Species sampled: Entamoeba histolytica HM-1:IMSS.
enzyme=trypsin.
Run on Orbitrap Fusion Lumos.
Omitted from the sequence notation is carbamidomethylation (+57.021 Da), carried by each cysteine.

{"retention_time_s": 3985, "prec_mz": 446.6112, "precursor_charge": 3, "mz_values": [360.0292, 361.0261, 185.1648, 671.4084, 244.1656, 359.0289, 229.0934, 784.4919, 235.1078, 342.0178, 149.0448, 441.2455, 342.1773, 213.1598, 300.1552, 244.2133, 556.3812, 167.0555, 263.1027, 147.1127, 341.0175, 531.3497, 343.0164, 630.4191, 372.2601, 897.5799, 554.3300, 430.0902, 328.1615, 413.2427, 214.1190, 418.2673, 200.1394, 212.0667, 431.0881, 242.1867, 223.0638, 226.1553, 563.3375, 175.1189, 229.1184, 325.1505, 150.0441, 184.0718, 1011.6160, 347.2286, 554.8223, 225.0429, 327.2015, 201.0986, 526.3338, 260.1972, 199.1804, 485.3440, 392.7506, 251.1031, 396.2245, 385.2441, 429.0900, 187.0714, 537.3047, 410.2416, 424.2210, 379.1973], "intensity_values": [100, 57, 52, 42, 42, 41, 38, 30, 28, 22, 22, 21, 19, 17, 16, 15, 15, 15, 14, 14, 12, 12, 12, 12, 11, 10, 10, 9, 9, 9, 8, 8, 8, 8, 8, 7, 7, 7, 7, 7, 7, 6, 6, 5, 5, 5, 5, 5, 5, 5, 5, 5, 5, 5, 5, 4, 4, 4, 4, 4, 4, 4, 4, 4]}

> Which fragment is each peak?
* 147.1127 = y1+
* 185.1648 = a2+
* 213.1598 = b2+
* 226.1553 = y2-H2O+
* 244.1656 = y2+
* 300.1552 = internal LDA
* 327.2015 = b3+
* 328.1615 = internal VNN
* 342.1773 = internal NNL
* 372.2601 = y3+
* 392.7506 = y7++
* 413.2427 = internal LLDA
* 424.2210 = b4-NH3+
* 441.2455 = b4+
* 485.3440 = y4+
* 526.3338 = a5+
* 537.3047 = b5-NH3+
* 554.3300 = b5+
* 554.8223 = y10-NH3++
* 556.3812 = y5+
* 563.3375 = y10++
* 671.4084 = y6+
* 784.4919 = y7+
* 897.5799 = y8+
* 1011.6160 = y9+

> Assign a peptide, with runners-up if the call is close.
- IVNNLLDALKPK: high, 99%

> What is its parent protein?
Uncharacterized protein (EHI_135020, C4M0Y9), residues 157 to 168.

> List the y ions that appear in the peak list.
y1, y2, y3, y4, y5, y6, y7, y8, y9 and y10.